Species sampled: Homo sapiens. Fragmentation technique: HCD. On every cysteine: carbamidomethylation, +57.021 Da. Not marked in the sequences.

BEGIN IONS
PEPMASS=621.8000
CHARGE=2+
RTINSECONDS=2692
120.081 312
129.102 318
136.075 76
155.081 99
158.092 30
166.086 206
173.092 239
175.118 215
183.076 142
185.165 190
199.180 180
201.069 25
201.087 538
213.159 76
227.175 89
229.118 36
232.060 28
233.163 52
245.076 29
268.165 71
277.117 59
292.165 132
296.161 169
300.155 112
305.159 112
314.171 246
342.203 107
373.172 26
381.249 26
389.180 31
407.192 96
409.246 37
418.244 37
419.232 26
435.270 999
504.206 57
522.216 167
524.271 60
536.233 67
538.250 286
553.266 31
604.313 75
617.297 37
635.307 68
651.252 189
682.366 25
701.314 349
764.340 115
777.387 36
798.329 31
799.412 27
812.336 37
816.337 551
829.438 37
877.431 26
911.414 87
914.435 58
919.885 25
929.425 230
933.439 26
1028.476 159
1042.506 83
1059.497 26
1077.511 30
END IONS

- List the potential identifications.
  EALLDYKDEF, 99%

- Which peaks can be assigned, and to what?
  immonium F 120.08
immonium Y 136.08
y1 166.09
a2 173.09
b2-H2O 183.08
int(LL-CO) 199.18
b2 201.09
int(LL) 227.18
int(LD) 229.12
int(DE) 245.08
y2-H2O 277.12
int(YK) 292.17
b3-H2O 296.16
b3 314.17
int(LLD) 342.20
int(KDE) 373.17
int(DYK) 407.19
b4-H2O 409.25
int(DYKD) 522.22
b5-H2O 524.27
int(YKDE) 536.23
y4 538.25
y5 701.31
y6-H2O 798.33
y6 816.34
y7-H2O 911.41
y7 929.43
y8 1042.51
b9-H2O 1059.50
b9 1077.51